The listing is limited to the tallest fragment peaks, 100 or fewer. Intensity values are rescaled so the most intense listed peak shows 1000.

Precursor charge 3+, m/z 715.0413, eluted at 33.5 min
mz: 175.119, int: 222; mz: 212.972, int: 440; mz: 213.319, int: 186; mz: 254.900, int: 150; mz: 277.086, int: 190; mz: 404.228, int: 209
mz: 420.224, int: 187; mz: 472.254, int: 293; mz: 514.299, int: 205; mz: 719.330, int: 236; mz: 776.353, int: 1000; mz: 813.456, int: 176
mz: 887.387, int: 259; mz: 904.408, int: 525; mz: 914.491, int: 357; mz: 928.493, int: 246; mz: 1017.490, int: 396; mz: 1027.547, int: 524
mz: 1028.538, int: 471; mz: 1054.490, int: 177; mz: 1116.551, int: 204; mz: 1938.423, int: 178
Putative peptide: KNTAVQAGSAVVLQGGEETQR
Confidence: good
Mods: none; Molecular formula: C88H151N29O33; Monoisotopic mass: 2142.1029 Da; Error: -0.4 ppm; Intensity explained: 62%; Species: Bos taurus; Precursor neutral mass: 2142.102 Da
Fragment annotation:
175.119: y1 +R
404.228: y3 +TQ
719.330: y6 +GEE
776.353: y7 +G
904.408: y8 +Q
1017.490: y9 +L
1116.551: y10 +V
514.299: b5
928.493: b10
1027.547: b11 +V
887.387: y8-NH3
420.224: b9-H2O 2+

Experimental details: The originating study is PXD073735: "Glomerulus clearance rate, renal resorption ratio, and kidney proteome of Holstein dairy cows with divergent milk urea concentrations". Biological source: Bos taurus. Recorded for this sample: strain: German Holstein; material: kidney cortex and medulla; medium: total mixed ration, 15% crude protein. Enzyme: trypsin. Instrument used: Q Exactive HF.